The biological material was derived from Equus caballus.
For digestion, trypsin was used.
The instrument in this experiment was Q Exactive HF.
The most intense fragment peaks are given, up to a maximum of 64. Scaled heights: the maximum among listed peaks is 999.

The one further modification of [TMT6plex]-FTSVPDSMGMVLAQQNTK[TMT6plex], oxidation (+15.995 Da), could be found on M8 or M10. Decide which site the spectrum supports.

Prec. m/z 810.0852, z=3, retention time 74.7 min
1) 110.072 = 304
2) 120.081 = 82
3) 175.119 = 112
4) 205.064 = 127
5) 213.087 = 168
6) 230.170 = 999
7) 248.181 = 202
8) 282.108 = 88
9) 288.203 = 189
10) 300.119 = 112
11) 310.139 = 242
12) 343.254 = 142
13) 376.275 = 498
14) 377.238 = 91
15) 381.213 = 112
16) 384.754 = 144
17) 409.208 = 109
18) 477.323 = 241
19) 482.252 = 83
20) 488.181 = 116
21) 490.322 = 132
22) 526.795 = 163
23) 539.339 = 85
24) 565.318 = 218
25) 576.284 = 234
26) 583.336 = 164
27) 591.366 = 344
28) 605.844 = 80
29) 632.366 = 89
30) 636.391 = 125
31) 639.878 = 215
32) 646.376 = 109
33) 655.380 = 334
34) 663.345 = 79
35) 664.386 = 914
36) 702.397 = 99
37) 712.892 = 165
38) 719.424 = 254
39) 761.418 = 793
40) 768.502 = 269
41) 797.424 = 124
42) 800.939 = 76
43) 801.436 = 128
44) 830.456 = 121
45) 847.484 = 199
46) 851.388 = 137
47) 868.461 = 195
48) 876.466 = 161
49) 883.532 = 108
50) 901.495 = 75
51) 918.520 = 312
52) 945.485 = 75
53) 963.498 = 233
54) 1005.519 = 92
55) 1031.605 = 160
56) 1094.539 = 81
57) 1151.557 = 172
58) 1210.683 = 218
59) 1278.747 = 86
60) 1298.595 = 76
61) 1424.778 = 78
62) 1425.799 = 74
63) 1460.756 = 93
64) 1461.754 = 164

[TMT6plex]-FTSVPDSMGM[Oxidation]VLAQQNTK[TMT6plex], modified at M10. With the modification on M10 there is a fit to b8 at 1094.539 and b9 at 1151.557; with it on M8 there is not.

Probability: 99%
Annotated peaks: [(120.08, "Imm-F"), (205.06, "int. GM[Oxidation]"), (213.09, "int. PD"), (230.17, "intact tag"), (282.11, "int. PDS-18"), (300.12, "int. PDS"), (376.28, "y1"), (377.24, "b1"), (477.32, "y2"), (488.18, "int. PDSMG"), (565.32, "b3"), (591.37, "y3"), (636.39, "a4"), (646.38, "b4-18"), (664.39, "b4"), (702.40, "y4-17"), (719.42, "y4"), (830.46, "y5-17"), (847.48, "y5"), (876.47, "b6"), (901.50, "y6-17"), (918.52, "y6"), (945.49, "b7-18"), (963.50, "b7"), (1031.61, "y7"), (1094.54, "b8"), (1151.56, "b9"), (1298.60, "b10")]